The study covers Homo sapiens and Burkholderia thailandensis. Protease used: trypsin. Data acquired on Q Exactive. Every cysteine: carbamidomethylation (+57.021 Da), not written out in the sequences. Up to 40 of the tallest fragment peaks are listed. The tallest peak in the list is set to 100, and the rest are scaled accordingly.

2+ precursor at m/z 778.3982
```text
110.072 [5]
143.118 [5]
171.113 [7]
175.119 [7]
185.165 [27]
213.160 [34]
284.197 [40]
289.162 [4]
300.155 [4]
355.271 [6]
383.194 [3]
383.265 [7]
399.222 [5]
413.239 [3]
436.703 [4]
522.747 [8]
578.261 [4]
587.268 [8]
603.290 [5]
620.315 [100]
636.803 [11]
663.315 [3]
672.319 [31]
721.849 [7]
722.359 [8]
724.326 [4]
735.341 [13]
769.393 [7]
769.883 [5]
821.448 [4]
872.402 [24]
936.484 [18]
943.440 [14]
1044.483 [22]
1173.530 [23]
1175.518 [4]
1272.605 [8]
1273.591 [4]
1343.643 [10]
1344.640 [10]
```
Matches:
1) IVAVETAHDPYANR (firm)
PTMs: none; Chemical formula: C68H106N20O22; Calculated monoisotopic mass: 1554.7791 Da; Mass error: +1.8 ppm; Bonds covered: 11 of 13; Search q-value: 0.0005; Species: Burkholderia thailandensis
Peak assignments:
620.315 → y5
284.197 → b3
213.160 → b2
672.319 → y12^2
185.165 → a2
872.402 → y7
1173.530 → y10
1044.483 → y9
936.484 → b9
943.440 → y8
735.341 → y6
636.803 → y11^2
1344.640 → y12+i
1343.643 → y12
1272.605 → y11
587.268 → y10^2
522.747 → y9^2
171.113 → VA internal
383.265 → b4
721.849 → y13^2
769.393 → precursor-H2O^2
175.119 → y1
355.271 → a4
399.222 → VAVE internal
143.118 → VA-CO internal
769.883 → precursor-NH3^2
603.290 → y5-NH3
110.072 → immonium H
436.703 → y7^2
578.261 → y10-H2O^2
821.448 → b8
300.155 → AVE internal
289.162 → y2
663.315 → y12-H2O^2